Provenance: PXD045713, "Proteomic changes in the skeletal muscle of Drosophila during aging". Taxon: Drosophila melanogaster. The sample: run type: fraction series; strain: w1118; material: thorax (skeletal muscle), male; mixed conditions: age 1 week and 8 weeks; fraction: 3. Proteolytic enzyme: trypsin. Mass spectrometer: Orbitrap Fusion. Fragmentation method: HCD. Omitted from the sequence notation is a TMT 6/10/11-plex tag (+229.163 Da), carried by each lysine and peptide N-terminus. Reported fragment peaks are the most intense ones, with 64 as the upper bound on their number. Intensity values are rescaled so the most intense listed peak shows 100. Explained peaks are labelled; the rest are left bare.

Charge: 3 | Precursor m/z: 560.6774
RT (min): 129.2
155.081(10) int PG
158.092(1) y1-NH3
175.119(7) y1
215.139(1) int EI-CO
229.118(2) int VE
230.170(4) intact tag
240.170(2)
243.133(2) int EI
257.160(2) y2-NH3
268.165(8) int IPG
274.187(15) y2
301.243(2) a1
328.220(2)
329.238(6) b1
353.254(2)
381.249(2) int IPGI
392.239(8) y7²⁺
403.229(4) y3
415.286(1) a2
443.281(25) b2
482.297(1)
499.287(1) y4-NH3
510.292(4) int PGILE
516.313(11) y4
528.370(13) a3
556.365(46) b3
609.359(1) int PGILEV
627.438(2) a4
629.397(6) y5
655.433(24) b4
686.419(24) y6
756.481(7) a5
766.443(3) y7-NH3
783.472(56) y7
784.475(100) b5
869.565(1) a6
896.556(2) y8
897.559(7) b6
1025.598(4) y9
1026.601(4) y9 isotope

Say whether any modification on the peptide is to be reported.
No reportable modification.

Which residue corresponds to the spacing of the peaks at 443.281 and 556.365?
That is a gap of 113.084, so it matches leucine or isoleucine (L/I) (residue mass 113.084).

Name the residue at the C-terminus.
R (arginine).

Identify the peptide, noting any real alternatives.
VNIVEIPGILEVR, 0.99

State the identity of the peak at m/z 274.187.
The signal at m/z 274.187 corresponds to y2, namely the last 2 residues (VR), charge 1+.

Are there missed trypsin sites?
Count: 0.

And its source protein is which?
RE20510p (tmn, Q8I0D4), residues 663 to 675; the same sequence is also encoded elsewhere (other genes: 1).